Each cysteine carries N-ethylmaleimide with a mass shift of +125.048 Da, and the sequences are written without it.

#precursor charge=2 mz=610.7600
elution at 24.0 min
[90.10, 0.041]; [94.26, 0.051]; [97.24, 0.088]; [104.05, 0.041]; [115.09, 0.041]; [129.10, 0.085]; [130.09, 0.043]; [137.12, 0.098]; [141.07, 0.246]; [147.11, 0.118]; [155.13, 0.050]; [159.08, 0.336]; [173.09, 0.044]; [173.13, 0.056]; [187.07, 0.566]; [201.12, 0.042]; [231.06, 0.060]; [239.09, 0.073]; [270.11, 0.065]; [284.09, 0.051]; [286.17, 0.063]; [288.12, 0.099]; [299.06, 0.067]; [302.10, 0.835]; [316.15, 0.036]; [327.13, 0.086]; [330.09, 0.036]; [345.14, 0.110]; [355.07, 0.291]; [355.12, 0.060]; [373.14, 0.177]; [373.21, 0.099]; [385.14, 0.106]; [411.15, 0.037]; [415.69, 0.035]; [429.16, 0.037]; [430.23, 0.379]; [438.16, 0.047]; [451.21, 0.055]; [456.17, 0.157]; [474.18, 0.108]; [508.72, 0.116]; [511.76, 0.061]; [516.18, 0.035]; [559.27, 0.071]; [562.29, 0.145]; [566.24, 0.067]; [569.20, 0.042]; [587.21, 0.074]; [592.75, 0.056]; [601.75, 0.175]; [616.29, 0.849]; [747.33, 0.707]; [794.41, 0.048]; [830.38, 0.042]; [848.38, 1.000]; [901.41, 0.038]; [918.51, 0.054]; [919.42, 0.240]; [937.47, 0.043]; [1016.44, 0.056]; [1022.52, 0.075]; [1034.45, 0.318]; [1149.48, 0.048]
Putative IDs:
1. ADDATMGEGPEK (prob. 0.99)
PTMs: none | Chemical formula: C48H77N13O22S | Error: +2.3 ppm | Bonds covered: 10 of 11 | Protein match: Protein ROP (Rop, Q07327) | Residues: 225-236 | Observed mass: 1219.505 Da | Order taken from the database: P10-E11
Interpreted peaks: {"104.05": "imm M", "129.10": "y1-H2O", "130.09": "y1-NH3", "147.11": "y1", "159.08": "a2", "173.09": "int(AT)", "187.07": "b2", "231.06": "int(DD)", "270.11": "int(DAT-H2O)", "284.09": "b3-H2O", "288.12": "int(DAT)", "302.10": "b3", "345.14": "a4", "355.12": "b4-H2O", "373.14": "b4", "373.21": "y3", "415.69": "y8-H2O++", "430.23": "y4", "451.21": "y9-H2O++", "456.17": "b5-H2O", "474.18": "b5", "508.72": "y10-H2O++", "559.27": "y5", "566.24": "y11-H2O++", "587.21": "b6-H2O", "601.75": "precursor-H2O++", "616.29": "y6", "747.33": "y7", "830.38": "y8-H2O", "848.38": "y8", "901.41": "y9-H2O", "919.42": "y9", "1016.44": "y10-H2O", "1034.45": "y10", "1149.48": "y11"}

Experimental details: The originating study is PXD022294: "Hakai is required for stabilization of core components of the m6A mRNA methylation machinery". Material from Drosophila melanogaster was analysed. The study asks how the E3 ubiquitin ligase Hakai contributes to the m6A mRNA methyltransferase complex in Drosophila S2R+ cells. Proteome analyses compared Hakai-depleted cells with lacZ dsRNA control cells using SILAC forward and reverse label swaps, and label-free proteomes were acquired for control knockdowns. The sample: strain: S2R+; material: cells; silac mix: Hakai knockdown (heavy) vs lacZ control knockdown (light), forward. Protease for the digest: trypsin. The spectra come from Q Exactive Plus, and fragmentation was by HCD.